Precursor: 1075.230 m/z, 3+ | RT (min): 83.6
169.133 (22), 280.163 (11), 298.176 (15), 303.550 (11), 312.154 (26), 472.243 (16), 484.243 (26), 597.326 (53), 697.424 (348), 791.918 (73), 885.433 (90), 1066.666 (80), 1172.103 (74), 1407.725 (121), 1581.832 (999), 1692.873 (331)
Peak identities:
y6 697.424
y10 1066.666
y15 1581.832
b3 +VDP 312.154
y16-NH3 1692.873
internal PVT 298.176
internal PVTGE 484.243
internal PVTGEI 597.326
Top hit: VDPVTGEIAGVFESIQPSDTDLGAKPPKDIK [0.60]
Precursor neutral mass: 3222.668 Da

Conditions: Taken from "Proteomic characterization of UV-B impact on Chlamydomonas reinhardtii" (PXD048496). Taxon: Chlamydomonas reinhardtii. Recorded for this sample: material: cells, membrane-enriched pellet; treatment: UV-B; time: 16 h; medium: High Salt Medium. Protease: trypsin. Measurements were performed with Q Exactive HF as the instrument.